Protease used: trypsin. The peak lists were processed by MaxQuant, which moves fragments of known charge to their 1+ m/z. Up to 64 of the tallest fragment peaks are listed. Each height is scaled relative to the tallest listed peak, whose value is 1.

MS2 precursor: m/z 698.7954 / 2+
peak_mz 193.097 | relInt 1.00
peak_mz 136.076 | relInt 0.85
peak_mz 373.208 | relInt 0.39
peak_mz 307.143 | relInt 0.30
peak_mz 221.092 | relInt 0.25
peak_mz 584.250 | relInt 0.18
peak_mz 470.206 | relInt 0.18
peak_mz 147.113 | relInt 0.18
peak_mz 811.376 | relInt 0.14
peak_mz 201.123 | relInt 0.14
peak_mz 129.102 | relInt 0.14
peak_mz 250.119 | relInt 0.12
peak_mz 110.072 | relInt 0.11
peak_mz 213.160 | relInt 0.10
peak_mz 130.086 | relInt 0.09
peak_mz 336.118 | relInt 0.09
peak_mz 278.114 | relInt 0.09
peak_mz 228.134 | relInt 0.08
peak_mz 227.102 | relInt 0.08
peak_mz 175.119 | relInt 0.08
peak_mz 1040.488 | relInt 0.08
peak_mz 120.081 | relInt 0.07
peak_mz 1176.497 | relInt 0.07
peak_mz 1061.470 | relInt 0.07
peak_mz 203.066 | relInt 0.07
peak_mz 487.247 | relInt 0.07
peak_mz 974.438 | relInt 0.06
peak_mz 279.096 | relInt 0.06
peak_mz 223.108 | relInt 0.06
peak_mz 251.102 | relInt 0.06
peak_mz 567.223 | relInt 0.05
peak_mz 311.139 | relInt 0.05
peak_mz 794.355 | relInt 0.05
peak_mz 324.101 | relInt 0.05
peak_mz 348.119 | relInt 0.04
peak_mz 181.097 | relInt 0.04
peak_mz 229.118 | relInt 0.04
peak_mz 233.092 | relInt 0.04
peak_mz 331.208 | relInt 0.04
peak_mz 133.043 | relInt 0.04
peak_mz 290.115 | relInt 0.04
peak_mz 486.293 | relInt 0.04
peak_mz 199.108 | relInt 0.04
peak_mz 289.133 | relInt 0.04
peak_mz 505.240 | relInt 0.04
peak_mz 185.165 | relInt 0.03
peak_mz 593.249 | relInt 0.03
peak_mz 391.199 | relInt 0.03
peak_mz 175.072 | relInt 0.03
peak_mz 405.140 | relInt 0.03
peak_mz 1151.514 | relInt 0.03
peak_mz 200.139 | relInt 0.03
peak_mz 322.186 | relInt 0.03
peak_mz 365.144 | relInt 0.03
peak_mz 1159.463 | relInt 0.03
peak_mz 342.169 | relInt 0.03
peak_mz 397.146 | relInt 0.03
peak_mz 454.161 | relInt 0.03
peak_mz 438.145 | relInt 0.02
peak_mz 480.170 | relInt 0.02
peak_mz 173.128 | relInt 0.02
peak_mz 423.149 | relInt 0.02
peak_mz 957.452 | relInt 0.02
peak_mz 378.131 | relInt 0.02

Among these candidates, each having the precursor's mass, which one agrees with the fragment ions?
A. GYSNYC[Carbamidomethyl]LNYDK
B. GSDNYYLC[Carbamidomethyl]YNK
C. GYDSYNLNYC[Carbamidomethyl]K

Option C: GYDSYNLNYC[Carbamidomethyl]K.

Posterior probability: 0.99
Interpreted peaks: a2 (193.097); imm(Y) (136.076); y2 (307.143); b2 (221.092); y4 (584.250); y3 (470.206); y1 (147.113); y6 (811.376); y1-H2O (129.102); internal YN-CO (250.119); y1-NH3 (130.086); b3 (336.118); internal YN (278.114); internal NL (228.134); y9 (1176.497); y8 (1061.470); internal DS (203.066); y7 (974.438); internal YD (279.096); internal SY-CO (223.108); internal SY (251.102); y4-NH3 (567.223); y6-NH3 (794.355); internal YC[Carbamidomethyl] (324.101); internal SY-H2O (233.092); imm(C(cam)) (133.043); y2-NH3 (290.115); y2-H2O (289.133); internal YNLN (505.240); internal YNL (391.199); internal DS-CO (175.072); b4-H2O (405.140); internal NL-CO (200.139); internal SYN (365.144); y9-NH3 (1159.463); internal NYC[Carbamidomethyl] (438.145); internal DSYN (480.170); b4 (423.149)